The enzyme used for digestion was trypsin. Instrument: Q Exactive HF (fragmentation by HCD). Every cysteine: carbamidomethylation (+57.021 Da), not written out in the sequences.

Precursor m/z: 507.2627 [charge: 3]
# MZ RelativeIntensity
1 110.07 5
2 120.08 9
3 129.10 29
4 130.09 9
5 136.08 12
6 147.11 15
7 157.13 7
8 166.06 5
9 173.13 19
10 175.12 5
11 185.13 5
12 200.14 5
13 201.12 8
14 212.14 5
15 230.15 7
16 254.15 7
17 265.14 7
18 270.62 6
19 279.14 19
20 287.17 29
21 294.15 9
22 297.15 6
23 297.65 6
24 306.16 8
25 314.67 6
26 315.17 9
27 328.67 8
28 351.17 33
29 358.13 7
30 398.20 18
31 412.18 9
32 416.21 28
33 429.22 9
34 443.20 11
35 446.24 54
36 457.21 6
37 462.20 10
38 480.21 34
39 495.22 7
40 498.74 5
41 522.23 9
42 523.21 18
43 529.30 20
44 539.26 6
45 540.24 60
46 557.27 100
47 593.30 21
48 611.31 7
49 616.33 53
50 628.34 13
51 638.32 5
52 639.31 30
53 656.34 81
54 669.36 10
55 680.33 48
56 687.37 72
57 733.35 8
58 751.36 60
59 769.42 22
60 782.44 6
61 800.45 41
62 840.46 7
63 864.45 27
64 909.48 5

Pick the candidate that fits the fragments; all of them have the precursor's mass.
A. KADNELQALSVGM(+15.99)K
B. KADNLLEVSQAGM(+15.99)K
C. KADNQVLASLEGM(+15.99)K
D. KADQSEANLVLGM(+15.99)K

Chosen: C (KADNQVLASLEGM(+15.99)K).

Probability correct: 0.99
Annotated peaks: y1-H2O (129.10), y1-NH3 (130.09), y1 (147.11), internal-LA-CO (157.13), internal-SL-CO (173.13), internal-LA (185.13), b2 (200.14), internal-SL (201.12), y2-CH4SO (230.15), b5-NH3^2+ (270.62), b5^2+ (279.14), a3 (287.17), y2 (294.15), y5^2+ (297.15), b3 (315.17), b6^2+ (328.67), y3 (351.17), internal-DNQ (358.13), b4-NH3 (412.18), y4-CH4SO (416.21), internal-DNQV (457.21), y4-H2O (462.20), y4 (480.21), y5-CH4SO (529.30), b5-H2O (539.26), b5-NH3 (540.24), b5 (557.27), y5 (593.30), y6-CH4SO (616.33), a6 (628.34), b6-H2O (638.32), b6-NH3 (639.31), b6 (656.34), y6 (680.33), y7-CH4SO (687.37), y7-H2O (733.35), y7 (751.36), b7 (769.42), y8-CH4SO (800.45), b8 (840.46), y8 (864.45), b9-H2O (909.48)